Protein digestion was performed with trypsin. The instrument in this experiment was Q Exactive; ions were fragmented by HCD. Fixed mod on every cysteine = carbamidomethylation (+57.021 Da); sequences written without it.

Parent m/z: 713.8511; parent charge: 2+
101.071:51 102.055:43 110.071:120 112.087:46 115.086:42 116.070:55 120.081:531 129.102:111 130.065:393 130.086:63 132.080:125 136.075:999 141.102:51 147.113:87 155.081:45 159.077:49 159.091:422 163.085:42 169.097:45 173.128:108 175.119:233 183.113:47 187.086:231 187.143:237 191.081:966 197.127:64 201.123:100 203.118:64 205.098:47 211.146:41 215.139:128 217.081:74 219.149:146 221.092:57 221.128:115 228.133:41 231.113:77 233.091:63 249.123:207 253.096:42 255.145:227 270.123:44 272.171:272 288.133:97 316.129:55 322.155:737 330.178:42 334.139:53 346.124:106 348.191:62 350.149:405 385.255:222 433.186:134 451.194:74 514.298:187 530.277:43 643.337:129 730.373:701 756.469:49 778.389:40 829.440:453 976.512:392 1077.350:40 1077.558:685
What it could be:
  YWTFVSEELPR [99%]
Monoisotopic mass: 1425.6929 Da
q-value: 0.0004
Neutral mass: 1425.688 Da
Annotated peaks:
102.055	immonium E
112.087	immonium R-17
120.081	immonium F
136.075	immonium Y
159.091	immonium W
175.119	y1
211.146	internal LP
217.081	internal SE
221.128	internal TF-28
231.113	internal TF-18
249.123	internal TF
255.145	y2-17
270.123	internal WT-18
272.171	y2
288.133	internal WT
322.155	a2
330.178	internal TFV-18
346.124	internal SEE
348.191	internal TFV
350.149	b2
385.255	y3
433.186	b3-18
451.194	b3
514.298	y4
530.277	y9-18^2+
643.337	y5
730.373	y6
829.440	y7
976.512	y8
1077.558	y9